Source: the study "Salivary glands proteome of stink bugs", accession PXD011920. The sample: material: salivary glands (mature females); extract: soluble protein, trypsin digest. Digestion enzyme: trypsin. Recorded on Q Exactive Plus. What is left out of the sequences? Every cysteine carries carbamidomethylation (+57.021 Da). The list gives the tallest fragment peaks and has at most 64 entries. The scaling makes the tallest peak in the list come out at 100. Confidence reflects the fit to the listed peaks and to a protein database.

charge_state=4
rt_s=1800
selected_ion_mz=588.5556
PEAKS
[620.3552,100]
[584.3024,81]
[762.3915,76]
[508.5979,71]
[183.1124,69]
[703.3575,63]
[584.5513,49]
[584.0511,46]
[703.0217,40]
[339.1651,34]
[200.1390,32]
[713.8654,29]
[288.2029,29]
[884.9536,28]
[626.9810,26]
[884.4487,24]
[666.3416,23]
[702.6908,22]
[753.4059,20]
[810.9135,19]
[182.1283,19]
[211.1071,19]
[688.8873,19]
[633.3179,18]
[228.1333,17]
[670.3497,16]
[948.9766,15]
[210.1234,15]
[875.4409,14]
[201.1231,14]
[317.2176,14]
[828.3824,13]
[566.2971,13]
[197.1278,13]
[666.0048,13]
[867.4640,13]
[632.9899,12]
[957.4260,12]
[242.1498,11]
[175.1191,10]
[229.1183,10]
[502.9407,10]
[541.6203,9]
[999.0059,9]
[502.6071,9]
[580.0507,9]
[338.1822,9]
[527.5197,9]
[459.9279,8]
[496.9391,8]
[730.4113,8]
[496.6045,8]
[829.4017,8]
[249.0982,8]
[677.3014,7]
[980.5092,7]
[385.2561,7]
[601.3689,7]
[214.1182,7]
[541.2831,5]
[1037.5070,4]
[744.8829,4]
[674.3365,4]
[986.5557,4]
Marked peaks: 317.2176 is y3, 986.5557 is y9, 620.3552 is y11^2, 688.8873 is y12^2, 753.4059 is y13^2, 502.6071 is y13^3, 810.9135 is y14^2, 884.4487 is y15^2, 948.9766 is y16^2, 632.9899 is y16^3, 666.0048 is y17^3, 228.1333 is b2, 584.3024 is b5, 744.8829 is y13-NH3^2, 875.4409 is y15-H2O^2, 210.1234 is b2-H2O, 211.1071 is b2-NH3, 338.1822 is b3-H2O, 339.1651 is b3-NH3, 566.2971 is b5-H2O, 828.3824 is b7-H2O, 957.4260 is b8-H2O, 1037.5070 is b18-H2O^2, 200.1390 is a2, 584.0511 is parent-H2O^4, 201.1231 is internal VE-CO, 229.1183 is internal VE, 502.9407 is y13^3 13C, 666.3416 is y17^3 13C, 884.9536 is y15^2 13C
What it could be: {"QVQVEFDEHPRPQTTLEGLK": 0.99}
Precursor error: +0.7 ppm
Cleavages seen: 10 of 19
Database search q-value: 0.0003
Further peaks fit a co-eluting peptide: AAVPSGASTGVHEALELR (3+, m/z 588.98): 175.1191 is y1, 242.1498 is b3, 288.2029 is y2, 601.3689 is y5, 730.4113 is y6, 867.4640 is y7